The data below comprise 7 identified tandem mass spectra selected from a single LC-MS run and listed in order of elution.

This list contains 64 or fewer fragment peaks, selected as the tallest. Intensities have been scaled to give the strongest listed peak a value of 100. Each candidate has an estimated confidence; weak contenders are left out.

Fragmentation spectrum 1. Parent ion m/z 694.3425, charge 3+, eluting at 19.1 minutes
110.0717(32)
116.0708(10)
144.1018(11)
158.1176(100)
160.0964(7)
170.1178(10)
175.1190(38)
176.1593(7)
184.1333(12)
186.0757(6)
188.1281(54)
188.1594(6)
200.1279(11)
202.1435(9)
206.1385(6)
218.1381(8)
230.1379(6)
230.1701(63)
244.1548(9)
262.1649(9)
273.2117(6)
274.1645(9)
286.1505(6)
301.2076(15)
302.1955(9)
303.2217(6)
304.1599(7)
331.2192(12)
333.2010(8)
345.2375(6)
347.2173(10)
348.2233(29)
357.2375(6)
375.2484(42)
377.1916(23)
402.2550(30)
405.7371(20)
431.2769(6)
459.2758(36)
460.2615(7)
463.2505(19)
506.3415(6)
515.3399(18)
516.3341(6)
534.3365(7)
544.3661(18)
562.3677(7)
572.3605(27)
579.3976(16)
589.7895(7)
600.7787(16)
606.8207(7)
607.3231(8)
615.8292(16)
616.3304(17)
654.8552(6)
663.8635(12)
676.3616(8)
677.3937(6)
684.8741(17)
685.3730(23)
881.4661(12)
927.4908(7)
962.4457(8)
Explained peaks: imm H 110.0717 | y(1)+ 175.1190 | intact tag 230.1701 | a(1)+ 303.2217 | b(1)+ 331.2192 | y(3)++ 348.2233 | b(2)+ 402.2550 | y(4)++ 405.7371 | a(3)+ 431.2769 | b(3)+ 459.2758 | y(5)++ 463.2505 | a(4)+ 544.3661 | b(4)+ 572.3605 | y(7)++ 600.7787 | b(7)+ 881.4661
Match: (tmt)-TAGIHGDC(cam)DDDK(tmt)YR 0.99
Error: +0.3 ppm | Backbone bonds with an ion: 9 of 13

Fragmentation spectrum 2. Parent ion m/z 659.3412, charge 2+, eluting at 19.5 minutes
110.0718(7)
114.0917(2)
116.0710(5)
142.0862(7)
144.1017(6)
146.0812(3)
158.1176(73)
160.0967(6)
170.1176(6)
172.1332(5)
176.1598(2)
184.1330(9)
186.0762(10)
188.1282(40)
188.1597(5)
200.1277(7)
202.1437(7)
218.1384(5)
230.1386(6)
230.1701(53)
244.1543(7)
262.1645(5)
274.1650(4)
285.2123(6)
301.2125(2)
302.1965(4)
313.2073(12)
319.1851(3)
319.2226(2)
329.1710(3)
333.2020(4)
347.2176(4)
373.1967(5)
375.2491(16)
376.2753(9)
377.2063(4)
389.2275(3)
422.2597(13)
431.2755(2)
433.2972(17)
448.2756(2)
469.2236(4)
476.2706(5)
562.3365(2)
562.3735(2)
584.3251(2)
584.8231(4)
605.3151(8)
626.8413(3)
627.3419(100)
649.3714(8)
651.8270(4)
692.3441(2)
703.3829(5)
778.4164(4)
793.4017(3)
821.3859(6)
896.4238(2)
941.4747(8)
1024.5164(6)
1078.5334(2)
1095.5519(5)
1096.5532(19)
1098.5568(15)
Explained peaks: intact tag 230.1701 | y(1)+ 376.2753 | b(1)+ 377.2063 | y(2)+ 433.2972 | b(2)-CH4SO+ 476.2706 | y(3)+ 562.3365 | b(3)-CH4SO+ 605.3151 | precursor-CH4SO++ 627.3419 | y(4)+ 649.3714 | b(4)-CH4SO+ 692.3441 | y(5)+ 778.4164 | b(5)-CH4SO+ 821.3859 | y(6)+ 941.4747
Match: (tmt)-M(ox)YESEGK(tmt) 0.90
Error: -0.7 ppm | Backbone bonds with an ion: 6 of 6

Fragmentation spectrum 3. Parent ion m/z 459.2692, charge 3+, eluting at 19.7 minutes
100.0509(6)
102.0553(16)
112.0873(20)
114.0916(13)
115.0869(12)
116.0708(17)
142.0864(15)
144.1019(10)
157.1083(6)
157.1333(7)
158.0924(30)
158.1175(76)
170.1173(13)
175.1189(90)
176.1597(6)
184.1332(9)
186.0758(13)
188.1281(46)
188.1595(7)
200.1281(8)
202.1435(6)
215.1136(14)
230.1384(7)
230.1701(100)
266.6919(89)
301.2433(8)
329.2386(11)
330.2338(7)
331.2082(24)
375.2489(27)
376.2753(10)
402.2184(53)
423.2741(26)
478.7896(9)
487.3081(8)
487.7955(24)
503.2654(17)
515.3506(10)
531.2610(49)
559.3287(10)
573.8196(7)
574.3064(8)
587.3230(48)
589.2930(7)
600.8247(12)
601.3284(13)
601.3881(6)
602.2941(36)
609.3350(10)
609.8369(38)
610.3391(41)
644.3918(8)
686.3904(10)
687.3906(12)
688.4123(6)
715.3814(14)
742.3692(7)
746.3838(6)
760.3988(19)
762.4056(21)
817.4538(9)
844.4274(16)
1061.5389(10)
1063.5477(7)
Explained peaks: imm E 102.0553 | imm R-NH3 112.0873 | y(1)-H2O+ 157.1083 | y(1)-NH3+ 158.0924 | y(1)+ 175.1189 | intact tag 230.1701 | y(2)++ 266.6919 | b(2)+ 402.2184 | y(5)++ 423.2741 | y(6)-H2O++ 478.7896 | y(6)++ 487.7955 | a(3)+ 503.2654 | y(2)-NH3+ 515.3506 | b(3)+ 531.2610 | a(4)+ 574.3064 | b(4)+ 602.2941 | y(3)-NH3+ 644.3918 | a(5)+ 687.3906 | b(5)+ 715.3814 | b(6)+ 844.4274
Match: (tmt)-GDEALEK(tmt)R 0.99
Error: -1.1 ppm | Backbone bonds with an ion: 6 of 7

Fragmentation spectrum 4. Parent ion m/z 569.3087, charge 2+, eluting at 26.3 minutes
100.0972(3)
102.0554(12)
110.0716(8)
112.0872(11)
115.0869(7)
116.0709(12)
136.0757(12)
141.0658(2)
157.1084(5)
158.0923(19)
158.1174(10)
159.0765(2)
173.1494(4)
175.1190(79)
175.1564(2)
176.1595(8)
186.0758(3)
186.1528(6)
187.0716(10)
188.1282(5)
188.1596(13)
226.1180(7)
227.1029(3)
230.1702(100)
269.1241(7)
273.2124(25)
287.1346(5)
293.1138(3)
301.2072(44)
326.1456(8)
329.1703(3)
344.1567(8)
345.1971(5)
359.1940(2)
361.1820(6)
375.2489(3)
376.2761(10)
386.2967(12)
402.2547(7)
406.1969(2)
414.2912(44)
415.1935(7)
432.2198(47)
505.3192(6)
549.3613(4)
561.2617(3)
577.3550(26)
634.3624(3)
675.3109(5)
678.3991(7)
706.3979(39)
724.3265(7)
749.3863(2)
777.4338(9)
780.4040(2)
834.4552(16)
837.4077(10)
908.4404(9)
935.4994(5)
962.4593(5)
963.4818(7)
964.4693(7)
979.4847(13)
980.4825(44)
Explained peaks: imm E 102.0554 | imm R-NH3 112.0872 | imm Y 136.0757 | y(1)-H2O+ 157.1084 | y(1)-NH3+ 158.0923 | internal GE-CO 159.0765 | y(1)+ 175.1190 | internal GE 187.0716 | intact tag 230.1702 | a(1)+ 273.2124 | y(2)-NH3+ 287.1346 | internal YE 293.1138 | b(1)+ 301.2072 | y(3)-NH3+ 344.1567 | y(3)+ 361.1820 | a(2)+ 386.2967 | internal LYE 406.1969 | b(2)+ 414.2912 | y(4)-NH3+ 415.1935 | y(4)+ 432.2198 | a(3)+ 549.3613 | y(5)+ 561.2617 | b(3)+ 577.3550 | a(4)+ 678.3991 | b(4)+ 706.3979 | y(6)+ 724.3265 | b(5)+ 777.4338 | b(6)+ 834.4552 | y(7)+ 837.4077
Match: (tmt)-ALYEAGER 0.99
Error: -0.0 ppm | Backbone bonds with an ion: 7 of 7

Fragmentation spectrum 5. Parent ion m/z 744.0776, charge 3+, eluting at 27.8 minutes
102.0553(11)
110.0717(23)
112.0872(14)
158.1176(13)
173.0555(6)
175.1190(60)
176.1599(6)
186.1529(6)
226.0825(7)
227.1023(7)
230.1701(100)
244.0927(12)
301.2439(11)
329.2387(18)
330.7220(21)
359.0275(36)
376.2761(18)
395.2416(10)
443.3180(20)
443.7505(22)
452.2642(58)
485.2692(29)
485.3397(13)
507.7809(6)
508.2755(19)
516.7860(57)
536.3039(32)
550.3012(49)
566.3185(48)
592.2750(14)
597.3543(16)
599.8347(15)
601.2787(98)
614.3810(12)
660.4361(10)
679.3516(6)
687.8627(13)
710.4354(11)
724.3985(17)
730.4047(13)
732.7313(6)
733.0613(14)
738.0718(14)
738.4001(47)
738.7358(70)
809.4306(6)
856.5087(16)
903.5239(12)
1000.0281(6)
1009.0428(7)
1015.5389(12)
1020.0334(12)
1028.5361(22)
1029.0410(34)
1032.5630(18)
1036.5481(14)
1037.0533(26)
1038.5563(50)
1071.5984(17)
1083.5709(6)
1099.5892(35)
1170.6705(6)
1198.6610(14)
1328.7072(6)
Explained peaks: imm E 102.0553 | imm R-NH3 112.0872 | y(1)+ 175.1190 | internal EN-H2O 226.0825 | intact tag 230.1701 | internal EN 244.0927 | a(1)+ 301.2439 | b(1)+ 329.2387 | y(3)++ 330.7220 | y(4)++ 395.2416 | y(5)-NH3++ 443.7505 | y(5)++ 452.2642 | b(2)+ 485.3397 | y(6)-H2O++ 507.7809 | y(6)-NH3++ 508.2755 | y(6)++ 516.7860 | b(7)++ 550.3012 | y(7)++ 566.3185 | b(3)-NH3+ 597.3543 | b(8)++ 599.8347 | b(3)+ 614.3810 | y(3)+ 660.4361 | y(9)-NH3++ 679.3516 | y(9)++ 687.8627 | b(4)-NH3+ 710.4354 | precursor-H2O+++ 738.0718 | precursor-NH3+++ 738.4001 | precursor-NH3+++ isotope 738.7358 | b(5)+ 856.5087 | y(5)+ 903.5239 | y(6)-NH3+ 1015.5389 | y(6)+ 1032.5630 | a(7)+ 1071.5984 | b(7)+ 1099.5892 | a(8)+ 1170.6705 | b(8)+ 1198.6610
Match: (tmt)-VRELENEVENEQK(tmt)R 0.99
Error: -0.4 ppm | Backbone bonds with an ion: 10 of 13

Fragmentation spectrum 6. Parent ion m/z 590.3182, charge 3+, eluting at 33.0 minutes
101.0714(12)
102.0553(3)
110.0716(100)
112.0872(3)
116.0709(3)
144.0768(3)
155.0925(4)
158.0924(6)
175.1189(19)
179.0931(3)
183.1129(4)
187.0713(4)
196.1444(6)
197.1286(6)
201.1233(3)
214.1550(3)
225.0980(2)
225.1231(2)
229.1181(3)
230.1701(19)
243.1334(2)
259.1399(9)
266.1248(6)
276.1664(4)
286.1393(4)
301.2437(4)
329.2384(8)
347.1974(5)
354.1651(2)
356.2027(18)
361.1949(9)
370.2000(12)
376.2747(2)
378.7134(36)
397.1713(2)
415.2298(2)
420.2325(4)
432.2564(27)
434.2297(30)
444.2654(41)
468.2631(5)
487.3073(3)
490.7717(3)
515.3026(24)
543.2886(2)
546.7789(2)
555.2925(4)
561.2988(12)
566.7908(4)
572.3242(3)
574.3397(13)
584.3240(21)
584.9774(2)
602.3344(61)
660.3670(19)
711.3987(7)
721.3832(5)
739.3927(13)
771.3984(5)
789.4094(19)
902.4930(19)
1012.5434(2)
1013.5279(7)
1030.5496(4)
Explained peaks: imm Q 101.0714 | imm E 102.0553 | imm H 110.0716 | imm R-NH3 112.0872 | y(1)-NH3+ 158.0924 | y(1)+ 175.1189 | internal VT-H2O 183.1129 | internal DA 187.0713 | internal VT 201.1233 | internal SH 225.0980 | internal IE-H2O 225.1231 | internal EV 229.1181 | intact tag 230.1701 | internal IE 243.1334 | y(2)-NH3+ 259.1399 | internal HQ 266.1248 | y(2)+ 276.1664 | internal VEG 286.1393 | a(1)+ 301.2437 | b(1)+ 329.2384 | b(5)-H2O++ 361.1949 | b(5)++ 370.2000 | y(4)-NH3+ 415.2298 | y(4)+ 432.2564 | b(6)++ 434.2297 | b(2)+ 444.2654 | a(3)+ 487.3073 | b(7)++ 490.7717 | b(3)+ 515.3026 | y(5)-H2O+ 543.2886 | b(8)-NH3++ 546.7789 | b(8)++ 555.2925 | y(5)+ 561.2988 | a(4)+ 574.3397 | b(4)+ 602.3344 | y(6)+ 660.3670 | a(5)+ 711.3987 | b(5)-H2O+ 721.3832 | b(5)+ 739.3927 | y(7)-H2O+ 771.3984 | y(7)+ 789.4094 | y(8)+ 902.4930 | y(9)-H2O+ 1012.5434 | y(9)-NH3+ 1013.5279 | y(9)+ 1030.5496
Match: (tmt)-VDASHQIEVEGVTR 0.99
Error: +0.5 ppm | Backbone bonds with an ion: 12 of 13

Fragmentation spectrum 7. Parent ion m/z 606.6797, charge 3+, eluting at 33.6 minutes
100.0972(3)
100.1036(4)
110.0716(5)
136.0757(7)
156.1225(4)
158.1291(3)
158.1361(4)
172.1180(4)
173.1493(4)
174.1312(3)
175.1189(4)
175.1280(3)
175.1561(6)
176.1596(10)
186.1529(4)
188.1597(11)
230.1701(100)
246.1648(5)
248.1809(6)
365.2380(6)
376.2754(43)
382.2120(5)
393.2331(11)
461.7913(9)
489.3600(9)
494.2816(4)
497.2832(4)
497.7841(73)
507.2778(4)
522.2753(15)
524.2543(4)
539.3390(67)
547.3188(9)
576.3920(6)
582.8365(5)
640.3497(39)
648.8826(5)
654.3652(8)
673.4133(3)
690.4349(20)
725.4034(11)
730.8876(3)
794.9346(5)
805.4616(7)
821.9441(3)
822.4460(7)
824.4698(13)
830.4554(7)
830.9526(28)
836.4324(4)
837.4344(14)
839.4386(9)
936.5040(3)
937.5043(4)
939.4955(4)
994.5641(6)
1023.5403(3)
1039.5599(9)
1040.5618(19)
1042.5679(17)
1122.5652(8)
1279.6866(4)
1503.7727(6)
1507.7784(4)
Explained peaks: imm Y 136.0757 | intact tag 230.1701 | a(1)+ 365.2380 | y(1)+ 376.2754 | b(1)+ 393.2331 | a(2)+ 494.2816 | b(4)++ 497.7841 | b(2)+ 522.2753 | y(2)+ 539.3390 | b(5)++ 547.3188 | b(6)++ 582.8365 | b(7)++ 640.3497 | y(7)++ 648.8826 | y(3)+ 654.3652 | y(4)+ 725.4034 | y(5)+ 824.4698 | y(6)+ 939.4955 | b(4)+ 994.5641 | b(7)+ 1279.6866
Match: (tmt)-YEK(tmt)DVADYK(tmt) 0.99
Error: -0.4 ppm | Backbone bonds with an ion: 8 of 8

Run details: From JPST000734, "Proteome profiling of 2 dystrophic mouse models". Sample from Mus musculus. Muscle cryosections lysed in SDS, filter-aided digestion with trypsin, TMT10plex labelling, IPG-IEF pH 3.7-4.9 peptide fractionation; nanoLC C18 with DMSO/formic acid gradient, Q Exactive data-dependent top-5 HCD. The sample: strain: C57BL/6 background; material: tibialis anterior muscle; health: mixed: healthy and Duchenne muscular dystrophy models; multiplexed genotypes: wild type, mdx, mdx52 (3 mice each); fraction: IEF fraction 56. The digesting enzyme was trypsin. The instrument was Q Exactive, and the fragmentation method was HCD.